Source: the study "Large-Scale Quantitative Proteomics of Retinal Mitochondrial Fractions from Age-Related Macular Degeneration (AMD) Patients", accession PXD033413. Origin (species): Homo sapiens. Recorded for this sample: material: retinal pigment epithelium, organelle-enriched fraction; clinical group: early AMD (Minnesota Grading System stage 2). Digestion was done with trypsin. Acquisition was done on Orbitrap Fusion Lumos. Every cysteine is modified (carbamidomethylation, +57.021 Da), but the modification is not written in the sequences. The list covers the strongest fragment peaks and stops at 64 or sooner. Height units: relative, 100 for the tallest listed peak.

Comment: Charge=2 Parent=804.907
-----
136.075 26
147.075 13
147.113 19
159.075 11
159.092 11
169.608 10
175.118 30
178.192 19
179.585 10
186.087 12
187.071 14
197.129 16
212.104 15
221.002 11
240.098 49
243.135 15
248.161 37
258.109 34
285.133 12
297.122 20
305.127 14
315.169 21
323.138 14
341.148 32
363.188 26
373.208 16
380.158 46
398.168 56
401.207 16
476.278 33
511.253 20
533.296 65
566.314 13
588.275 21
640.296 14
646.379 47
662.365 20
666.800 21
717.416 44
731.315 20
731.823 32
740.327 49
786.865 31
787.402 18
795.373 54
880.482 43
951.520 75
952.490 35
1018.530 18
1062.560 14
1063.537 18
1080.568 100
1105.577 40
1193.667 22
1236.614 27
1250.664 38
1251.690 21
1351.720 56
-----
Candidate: EQTGLEAYALGLDTK (0.99)
Molecular formula: C70H113N17O26
Theoretical neutral mass: 1607.8043 Da
Matched intensity: 54%
Cleavages seen: 12 of 14
Protein match: Lanosterol synthase (LSS, P48449)
Organism: Homo sapiens
Observed mass: 1607.799 Da
Stretches of unproven order: E1-Q2, G4-L5
Annotation: 1080.57 y10; 951.52 y9; 533.30 y5; 1351.72 y13; 398.17 b4-H2O; 240.10 b2-H2O; 646.38 y6; 717.42 y7; 880.48 y8; 1250.66 y12; 248.16 y2; 258.11 b2; 476.28 y4; 341.15 b3-H2O; 136.08 Y immonium; 363.19 y3; 511.25 b5-H2O; 147.11 y1; 1063.54 y10-NH3; 401.21 internal TGLE; 243.14 internal LE; 1062.56 y10-H2O; 640.30 b6-H2O; 159.08 internal TG